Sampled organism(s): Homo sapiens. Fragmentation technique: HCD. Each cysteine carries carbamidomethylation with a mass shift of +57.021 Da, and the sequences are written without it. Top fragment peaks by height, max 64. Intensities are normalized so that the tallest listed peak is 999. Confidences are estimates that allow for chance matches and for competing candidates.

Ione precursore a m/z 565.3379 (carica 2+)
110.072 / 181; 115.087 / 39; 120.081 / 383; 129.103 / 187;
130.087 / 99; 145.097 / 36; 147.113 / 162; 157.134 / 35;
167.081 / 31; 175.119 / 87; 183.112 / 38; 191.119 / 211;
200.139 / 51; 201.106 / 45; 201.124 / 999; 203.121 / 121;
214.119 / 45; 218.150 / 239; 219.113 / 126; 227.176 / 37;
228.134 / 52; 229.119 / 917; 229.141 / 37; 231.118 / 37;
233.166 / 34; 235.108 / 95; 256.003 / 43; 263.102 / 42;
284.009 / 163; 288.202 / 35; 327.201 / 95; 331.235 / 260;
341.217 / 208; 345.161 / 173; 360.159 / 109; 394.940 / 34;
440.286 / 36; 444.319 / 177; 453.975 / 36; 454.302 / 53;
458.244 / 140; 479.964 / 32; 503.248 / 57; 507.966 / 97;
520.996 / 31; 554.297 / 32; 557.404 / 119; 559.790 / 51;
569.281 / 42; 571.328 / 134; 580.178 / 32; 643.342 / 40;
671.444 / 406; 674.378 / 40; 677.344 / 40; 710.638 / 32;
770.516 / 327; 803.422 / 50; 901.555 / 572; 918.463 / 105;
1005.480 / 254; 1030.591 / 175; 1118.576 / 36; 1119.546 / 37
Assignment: VEMVNLLLAK - high
Precursor error: +3.2 ppm | Protein: Serine/threonine-protein phosphatase 6 regulatory ankyrin repeat subunit B (ANKRD44, Q8N8A2) | Position in protein: 153-162 | Neutral mass: 1128.661 Da | Stretches of unproven order: none
Ion assignments: 147.11 y1, 218.15 y2, 331.24 y3, 444.32 y4, 557.40 y5, 671.44 y6, 770.52 y7, 901.56 y8, 1030.59 y9, 229.12 b2, 360.16 b3, 129.10 y1-H2O, 130.09 y1-NH3, 200.14 y2-H2O, 201.12 a2, 203.12 internal MV-CO, 214.12 internal VN, 227.18 internal LL, 228.13 internal NL, 231.12 internal MV, 327.20 internal VNL, 341.22 internal NLL, 345.16 internal MVN, 440.29 internal VNLL, 454.30 internal NLLL, 458.24 internal MVNL